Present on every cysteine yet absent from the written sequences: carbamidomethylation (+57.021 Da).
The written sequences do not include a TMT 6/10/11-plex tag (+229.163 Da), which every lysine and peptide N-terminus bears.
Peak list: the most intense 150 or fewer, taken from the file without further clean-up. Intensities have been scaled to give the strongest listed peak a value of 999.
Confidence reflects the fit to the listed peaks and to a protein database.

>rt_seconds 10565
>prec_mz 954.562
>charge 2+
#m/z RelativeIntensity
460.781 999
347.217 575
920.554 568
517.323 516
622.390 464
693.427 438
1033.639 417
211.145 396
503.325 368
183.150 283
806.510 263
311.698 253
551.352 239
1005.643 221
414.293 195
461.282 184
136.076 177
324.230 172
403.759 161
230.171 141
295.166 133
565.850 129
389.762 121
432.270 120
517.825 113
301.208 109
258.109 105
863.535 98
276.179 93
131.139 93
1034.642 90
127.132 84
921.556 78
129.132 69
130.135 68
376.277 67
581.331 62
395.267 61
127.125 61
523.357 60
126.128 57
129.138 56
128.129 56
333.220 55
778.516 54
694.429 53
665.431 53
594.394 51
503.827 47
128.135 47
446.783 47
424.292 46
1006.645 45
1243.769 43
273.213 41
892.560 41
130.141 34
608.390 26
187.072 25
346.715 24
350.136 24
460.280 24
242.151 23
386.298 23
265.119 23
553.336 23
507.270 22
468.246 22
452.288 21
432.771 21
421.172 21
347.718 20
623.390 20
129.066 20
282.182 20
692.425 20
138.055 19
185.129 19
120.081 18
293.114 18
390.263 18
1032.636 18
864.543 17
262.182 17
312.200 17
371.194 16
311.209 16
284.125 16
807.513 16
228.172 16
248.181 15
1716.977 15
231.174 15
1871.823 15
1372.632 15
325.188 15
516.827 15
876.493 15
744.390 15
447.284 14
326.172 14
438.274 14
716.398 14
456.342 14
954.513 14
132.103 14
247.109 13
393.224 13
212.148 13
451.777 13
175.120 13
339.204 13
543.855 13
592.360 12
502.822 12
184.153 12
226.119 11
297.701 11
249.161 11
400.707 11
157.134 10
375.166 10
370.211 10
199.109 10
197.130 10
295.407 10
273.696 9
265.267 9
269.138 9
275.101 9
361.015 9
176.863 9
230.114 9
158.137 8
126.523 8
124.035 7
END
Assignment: ALHAAIGGIPLLAGEYI - 0.99
Mods: only the fixed ones | From protein: Napsin-A (NAPSA, O96009) | Residues: 298-314 | Organism: Homo sapiens | Precursor neutral mass: 1907.109 Da | Residues the ladder does not order: L12-E15
Assignments: reporter = 126.128; reporter = 127.125; reporter = 127.132; reporter = 128.129; reporter = 128.135; int AG = 129.066; reporter = 129.132; reporter = 129.138; reporter = 130.135; reporter = 130.141; reporter = 131.139; y(1) = 132.103; imm(Y) = 136.076; int AI-CO = 157.134; int IP-CO = 183.150; int IP-CO M+1 = 184.153; int AI = 185.129; int GE = 187.072; int IP = 211.145; int IP M+1 = 212.148; intact tag = 230.171; intact tag M+1 = 231.174; int AIG = 242.151; int AGE = 258.109; int EY-CO = 265.119; a(1) = 273.213; int EY-H2O = 275.101; int EY = 293.114; y(2) = 295.166; b(1) = 301.208; int IPL = 324.230; int GGIP = 325.188; int GEY = 350.136; int LAGE = 371.194; a(2) = 386.298; int LHAA = 393.224; int PLLA = 395.267; b(2) = 414.293; int AGEY = 421.172; b(8)-H2O++ = 451.777; int PLLAG = 452.288; b(8)++ = 460.781; b(8)++ M+1 = 461.282; b(9)++ = 517.323; b(9)++ M+1 = 517.825; a(3) = 523.357; b(3) = 551.352; b(10)++ = 565.850; int PLLAGE = 581.331; a(4) = 594.394; b(4) = 622.390; b(4) M+1 = 623.390; a(5) = 665.431; b(5) = 693.427; b(5) M+1 = 694.429; a(6) = 778.516; b(6) = 806.510; b(6) M+1 = 807.513; b(7) = 863.535; b(7) M+1 = 864.543; a(8) = 892.560; b(8) = 920.554; b(8) M+1 = 921.556; a(9) = 1005.643; a(9) M+1 = 1006.645; b(9) = 1033.639; b(9) M+1 = 1034.642; b(11) = 1243.769

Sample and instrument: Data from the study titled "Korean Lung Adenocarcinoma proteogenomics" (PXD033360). The sample analysed here came from Homo sapiens. Sample details: material: lung tissue; clinical group: never-smoker lung adenocarcinoma without EGFR or ALK alteration; extract: tryptic peptides, high-pH reversed-phase fraction, global proteome; fraction: 21. Proteins were digested with trypsin. MS instrument: Q Exactive | fragmentation: HCD.